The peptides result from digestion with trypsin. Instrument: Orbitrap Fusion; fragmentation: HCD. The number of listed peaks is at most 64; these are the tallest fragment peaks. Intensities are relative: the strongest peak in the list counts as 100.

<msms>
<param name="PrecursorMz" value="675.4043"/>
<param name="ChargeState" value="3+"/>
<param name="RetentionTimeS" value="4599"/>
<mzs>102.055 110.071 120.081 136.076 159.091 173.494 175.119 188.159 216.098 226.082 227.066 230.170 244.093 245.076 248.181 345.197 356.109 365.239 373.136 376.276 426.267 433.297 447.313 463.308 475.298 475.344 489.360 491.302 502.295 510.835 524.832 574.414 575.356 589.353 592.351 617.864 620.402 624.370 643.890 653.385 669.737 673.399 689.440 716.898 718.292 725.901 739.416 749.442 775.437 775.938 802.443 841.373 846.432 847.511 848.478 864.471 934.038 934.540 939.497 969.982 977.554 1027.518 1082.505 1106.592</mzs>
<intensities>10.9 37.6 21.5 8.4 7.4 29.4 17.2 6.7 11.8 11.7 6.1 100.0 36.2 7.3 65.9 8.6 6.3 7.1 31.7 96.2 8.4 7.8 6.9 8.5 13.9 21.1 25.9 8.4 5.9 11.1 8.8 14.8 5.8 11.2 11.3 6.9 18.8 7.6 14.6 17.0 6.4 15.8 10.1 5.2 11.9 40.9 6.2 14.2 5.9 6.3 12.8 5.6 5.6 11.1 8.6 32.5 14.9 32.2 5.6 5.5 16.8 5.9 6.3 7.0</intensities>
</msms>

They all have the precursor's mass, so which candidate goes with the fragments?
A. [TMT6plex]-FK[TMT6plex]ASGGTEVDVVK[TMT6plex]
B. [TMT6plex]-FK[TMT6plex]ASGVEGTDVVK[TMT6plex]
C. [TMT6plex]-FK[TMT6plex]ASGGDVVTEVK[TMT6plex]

Answer: B

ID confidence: 0.99
Identified fragments: 376.276 y1, 475.344 y2, 574.414 y3, 689.440 y4, 847.511 y6, 475.298 b5(2+), 524.832 b6(2+), 589.353 b7(2+), 617.864 b8(2+), 725.901 b10(2+), 775.437 b11(2+), 716.898 b10-18(2+), 216.098 internal-ASG, 102.055 imm E, 120.081 imm F, 230.170 tag ion, 775.938 b11(2+) M+1